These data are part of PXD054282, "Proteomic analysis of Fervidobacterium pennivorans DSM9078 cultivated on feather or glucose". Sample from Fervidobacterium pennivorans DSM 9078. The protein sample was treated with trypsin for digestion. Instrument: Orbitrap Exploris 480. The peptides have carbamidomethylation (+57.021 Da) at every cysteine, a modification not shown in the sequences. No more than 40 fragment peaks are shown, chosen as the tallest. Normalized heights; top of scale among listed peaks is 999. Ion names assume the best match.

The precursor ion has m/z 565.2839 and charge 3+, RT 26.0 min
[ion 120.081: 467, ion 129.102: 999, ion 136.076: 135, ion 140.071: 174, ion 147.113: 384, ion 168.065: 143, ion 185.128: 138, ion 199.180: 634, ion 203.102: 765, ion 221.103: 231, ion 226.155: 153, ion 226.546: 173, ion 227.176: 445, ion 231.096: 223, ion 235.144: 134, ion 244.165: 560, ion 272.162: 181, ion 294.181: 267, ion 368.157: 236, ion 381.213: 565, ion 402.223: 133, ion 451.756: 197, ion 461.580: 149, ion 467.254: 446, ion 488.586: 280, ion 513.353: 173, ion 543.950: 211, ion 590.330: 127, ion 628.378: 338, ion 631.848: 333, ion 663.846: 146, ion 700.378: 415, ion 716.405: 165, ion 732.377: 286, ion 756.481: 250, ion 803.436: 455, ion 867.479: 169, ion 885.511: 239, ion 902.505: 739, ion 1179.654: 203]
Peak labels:
147.11 y1 +K
244.17 y2 +P
513.35 y4 +RI
628.38 y5 +D
756.48 y6 +K
885.51 y7 +E
1179.65 y9 +FF
590.33 y9++
663.85 y10++ +M(ox)
732.38 y11++ +H
488.59 y11+++
231.10 b2 +TE
368.16 b3 +H
129.10 y1-H2O
226.16 y2-H2O
631.85 y10-CH4SO++
700.38 y11-CH4SO++
203.10 a2
543.95 precursor-CH4SO+++
120.08 immonium F
ID: TEHM(ox)FFEKDRIPK - confident
Mods: oxidation on M4
Theoretical neutral mass: 1692.8294 Da
Protein: Pyruvate, phosphate dikinase (Ferpe_0884, H9UBV4)
Taxon: Fervidobacterium pennivorans
Residues the ladder does not order: T1-E2, R10-I11